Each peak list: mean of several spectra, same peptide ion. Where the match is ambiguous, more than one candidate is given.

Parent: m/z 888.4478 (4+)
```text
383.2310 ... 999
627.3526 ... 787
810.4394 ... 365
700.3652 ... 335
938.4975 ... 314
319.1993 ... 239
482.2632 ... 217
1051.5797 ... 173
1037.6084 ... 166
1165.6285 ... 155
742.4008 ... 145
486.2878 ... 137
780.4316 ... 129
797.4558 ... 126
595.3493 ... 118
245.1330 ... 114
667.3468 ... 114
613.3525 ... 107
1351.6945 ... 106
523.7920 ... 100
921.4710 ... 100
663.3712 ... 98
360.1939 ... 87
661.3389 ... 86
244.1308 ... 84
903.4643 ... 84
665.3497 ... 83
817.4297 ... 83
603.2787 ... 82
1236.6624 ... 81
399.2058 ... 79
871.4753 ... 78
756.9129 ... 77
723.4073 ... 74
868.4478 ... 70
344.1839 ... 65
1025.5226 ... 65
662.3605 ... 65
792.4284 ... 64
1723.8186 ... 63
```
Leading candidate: LANSGQLLTTSQNALALMADGEDANLQSQLYTAK
Reliability: strong, 90%
Modified residues: none | Theoretical neutral mass: 3549.7621 Da | Explained intensity: 37% | Cleavages seen: 12 of 33 | Protein's organism: Escherichia coli | Order not fixed by the main ion series: L1-L8, T9-M18, A19-E22, T32-K34
Explained peaks: y3+ at 319.1993 | y4+ at 482.2632 | y5+ at 595.3493 | y6+ at 723.4073 | y7+ at 810.4394 | y8+ at 938.4975 | y9+ at 1051.5797 | y10+ at 1165.6285 | y11+ at 1236.6624 | y12+ at 1351.6945 | y16+ at 1723.8186 | b8+ at 797.4558 | y7-H2O+ at 792.4284 | y8-NH3+ at 921.4710 | b7-NH3+ at 667.3468 | b8-NH3+ at 780.4316

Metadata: Source organism: Escherichia coli. Fragmentation method: HCD.